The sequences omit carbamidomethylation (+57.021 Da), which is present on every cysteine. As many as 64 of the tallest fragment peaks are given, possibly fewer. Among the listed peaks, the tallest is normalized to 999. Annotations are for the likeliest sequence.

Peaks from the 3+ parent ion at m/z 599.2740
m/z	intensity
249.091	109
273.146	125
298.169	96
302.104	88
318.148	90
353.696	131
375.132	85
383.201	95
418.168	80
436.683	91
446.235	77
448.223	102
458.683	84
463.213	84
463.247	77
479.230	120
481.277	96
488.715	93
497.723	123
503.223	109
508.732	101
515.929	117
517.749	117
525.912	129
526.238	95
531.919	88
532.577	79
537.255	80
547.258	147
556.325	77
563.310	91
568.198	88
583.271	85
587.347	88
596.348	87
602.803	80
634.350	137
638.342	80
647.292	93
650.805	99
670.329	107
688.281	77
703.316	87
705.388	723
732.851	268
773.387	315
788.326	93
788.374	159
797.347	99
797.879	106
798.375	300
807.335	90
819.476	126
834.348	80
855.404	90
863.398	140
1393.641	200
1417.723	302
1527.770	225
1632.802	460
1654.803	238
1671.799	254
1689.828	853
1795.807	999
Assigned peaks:
parent	1795.807
y13(2+)	732.851
y12	1393.641
y14-H2O(2+)	788.374
y9(2+)	547.258
y7	863.398
y8(2+)	497.723
y8-H2O(2+)	488.715
y4	446.235
Assignment: AMEAGKDVMCEKPMAK
Estimated confidence: 85%
Mods: only the fixed ones | Theoretical neutral mass: 1794.8137 Da | Observed mass: 1794.800 Da | Specificity: one end was not made by the enzyme | Stretches of unproven order: A1-E3, G5-D7, C10-K12, P13-K16

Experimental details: Peptides were generated by digestion with trypsin.